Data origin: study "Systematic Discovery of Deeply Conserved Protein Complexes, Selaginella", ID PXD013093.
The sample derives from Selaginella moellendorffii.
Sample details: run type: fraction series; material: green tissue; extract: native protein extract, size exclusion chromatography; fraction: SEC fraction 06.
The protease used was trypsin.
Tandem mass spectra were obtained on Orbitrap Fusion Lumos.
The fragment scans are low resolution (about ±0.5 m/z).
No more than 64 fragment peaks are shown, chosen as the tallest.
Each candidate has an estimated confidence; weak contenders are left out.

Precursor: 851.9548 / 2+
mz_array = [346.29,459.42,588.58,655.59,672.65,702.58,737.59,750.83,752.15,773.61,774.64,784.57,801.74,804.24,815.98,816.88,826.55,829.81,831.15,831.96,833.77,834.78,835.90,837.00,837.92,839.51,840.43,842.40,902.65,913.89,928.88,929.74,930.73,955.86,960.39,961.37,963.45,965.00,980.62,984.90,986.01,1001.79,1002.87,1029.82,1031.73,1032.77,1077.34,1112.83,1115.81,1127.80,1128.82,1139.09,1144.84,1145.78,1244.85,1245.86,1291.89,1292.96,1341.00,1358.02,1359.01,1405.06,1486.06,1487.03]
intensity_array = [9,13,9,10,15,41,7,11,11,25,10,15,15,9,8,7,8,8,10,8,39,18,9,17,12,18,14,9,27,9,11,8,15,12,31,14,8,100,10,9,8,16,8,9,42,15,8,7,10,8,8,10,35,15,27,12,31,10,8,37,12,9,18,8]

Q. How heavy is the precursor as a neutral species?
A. Subtract 1.00728 from the m/z and multiply the result by 2: 1701.895 Da.

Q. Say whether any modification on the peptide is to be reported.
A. No, nothing to report.

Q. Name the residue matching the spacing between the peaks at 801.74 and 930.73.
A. The interval measures 128.99 and matches glutamate (E), residue mass 129.04.

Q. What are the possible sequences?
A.
1. NLALFLEEANEIQAK | firm

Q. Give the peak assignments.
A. 346.29 -> y3; 459.42 -> y4; 588.58 -> y5; 655.59 -> b6-17; 672.65 -> b6; 702.58 -> y6; 773.61 -> y7; 774.64 -> y7+i; 784.57 -> b7-17; 801.74 -> b7; 902.65 -> y8; 930.73 -> b8; 1001.79 -> b9; 1002.87 -> b9+i; 1031.73 -> y9; 1032.77 -> y9+i; 1115.81 -> b10; 1127.80 -> y10-17; 1144.84 -> y10; 1145.78 -> y10+i; 1244.85 -> b11; 1245.86 -> b11+i; 1291.89 -> y11; 1292.96 -> y11+i; 1341.00 -> b12-17; 1358.02 -> b12; 1359.01 -> b12+i; 1405.06 -> y12; 1486.06 -> b13; 1487.03 -> b13+i

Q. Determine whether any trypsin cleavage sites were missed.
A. No missed cleavages.

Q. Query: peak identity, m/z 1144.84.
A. Ion y10 is the peak at m/z 1144.84: the last 10 residues (LEEANEIQAK), charge 1+.

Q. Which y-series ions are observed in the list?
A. y3, y4, y5, y6, y7, y8, y9, y10, y11 and y12.